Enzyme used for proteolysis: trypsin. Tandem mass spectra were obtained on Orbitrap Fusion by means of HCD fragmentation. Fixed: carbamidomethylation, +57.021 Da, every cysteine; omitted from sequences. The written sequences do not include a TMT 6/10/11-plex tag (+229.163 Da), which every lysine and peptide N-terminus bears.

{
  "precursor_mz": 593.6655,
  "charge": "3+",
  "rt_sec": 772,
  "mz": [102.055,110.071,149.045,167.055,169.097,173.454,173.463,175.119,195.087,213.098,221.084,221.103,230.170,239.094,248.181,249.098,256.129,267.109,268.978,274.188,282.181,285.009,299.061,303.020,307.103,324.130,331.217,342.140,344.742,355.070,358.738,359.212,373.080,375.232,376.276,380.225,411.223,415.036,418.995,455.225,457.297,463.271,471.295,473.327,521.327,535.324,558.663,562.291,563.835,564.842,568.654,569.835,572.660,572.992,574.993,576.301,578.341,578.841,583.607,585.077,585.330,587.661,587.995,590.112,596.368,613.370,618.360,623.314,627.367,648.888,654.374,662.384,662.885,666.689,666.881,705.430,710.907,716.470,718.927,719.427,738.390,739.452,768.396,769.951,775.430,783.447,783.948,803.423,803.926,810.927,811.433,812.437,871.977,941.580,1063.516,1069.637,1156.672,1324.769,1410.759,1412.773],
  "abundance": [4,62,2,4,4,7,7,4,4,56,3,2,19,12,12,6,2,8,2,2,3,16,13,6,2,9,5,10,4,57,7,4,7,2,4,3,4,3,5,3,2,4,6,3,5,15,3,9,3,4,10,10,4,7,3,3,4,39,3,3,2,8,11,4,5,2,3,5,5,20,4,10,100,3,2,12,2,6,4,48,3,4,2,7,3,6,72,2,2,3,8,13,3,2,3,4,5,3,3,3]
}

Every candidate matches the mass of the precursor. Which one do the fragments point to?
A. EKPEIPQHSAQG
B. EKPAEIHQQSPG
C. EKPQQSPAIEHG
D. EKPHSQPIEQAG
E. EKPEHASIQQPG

C, EKPQQSPAIEHG. A count of matched b and y ions gives 4 for A, 4 for B, 19 for C, 4 for D and 4 for E.

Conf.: confident
Fragment annotation: b8 2+ at 662.885, b10 2+ at 783.948, immonium H at 110.071, y2 at 213.098, b9 2+ at 719.427, b6 2+ at 578.841, whole tag at 230.170, b5 2+ at 535.324, precursor-NH3 3+ at 587.995, y3 at 342.140, b6-H2O 2+ at 569.835, y3-H2O at 324.130, int EH at 267.109, precursor-H2O 3+ at 587.661, b2 2+ at 358.738, b2 at 716.470, int EH-H2O at 249.098, b4 2+ at 471.295, b7 2+ at 627.367, y6 at 623.314, a1 at 331.217, b6 at 1156.672, int PAIE at 411.223, b1 at 359.212, b8-NH3 2+ at 654.374, b5 at 1069.637, int PA at 169.097, immonium E at 102.055, y2-H2O at 195.087, b10-NH3 2+ at 775.430, y4 at 455.225, y10 at 1063.516, int PAI at 282.181, b7-H2O 2+ at 618.360, b8 at 1324.769, b4 at 941.580, b9-NH3 2+ at 710.907, int SPA at 256.129